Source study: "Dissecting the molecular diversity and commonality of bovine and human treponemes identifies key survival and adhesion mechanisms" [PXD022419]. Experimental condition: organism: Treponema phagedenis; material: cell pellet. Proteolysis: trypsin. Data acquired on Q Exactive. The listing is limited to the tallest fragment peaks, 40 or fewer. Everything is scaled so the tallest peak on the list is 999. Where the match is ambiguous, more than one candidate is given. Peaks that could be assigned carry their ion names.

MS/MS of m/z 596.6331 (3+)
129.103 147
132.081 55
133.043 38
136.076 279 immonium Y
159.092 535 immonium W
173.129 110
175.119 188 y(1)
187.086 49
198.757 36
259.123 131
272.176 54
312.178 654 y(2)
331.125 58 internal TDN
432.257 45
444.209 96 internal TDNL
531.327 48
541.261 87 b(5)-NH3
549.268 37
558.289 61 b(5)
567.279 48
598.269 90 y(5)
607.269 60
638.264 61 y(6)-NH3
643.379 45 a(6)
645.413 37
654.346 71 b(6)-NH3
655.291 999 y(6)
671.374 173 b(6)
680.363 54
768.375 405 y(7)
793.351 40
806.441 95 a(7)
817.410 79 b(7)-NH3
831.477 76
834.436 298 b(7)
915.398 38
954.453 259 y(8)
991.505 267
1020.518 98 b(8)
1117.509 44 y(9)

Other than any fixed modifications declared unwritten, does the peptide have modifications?
No.

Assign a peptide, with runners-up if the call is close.
#1 KVTDNLYWIGGNDHR (prob. 99%)

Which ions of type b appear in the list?
b5, b6, b7 and b8.

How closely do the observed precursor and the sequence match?
Calculated m/z 596.6323 implies an error of +1.3 ppm.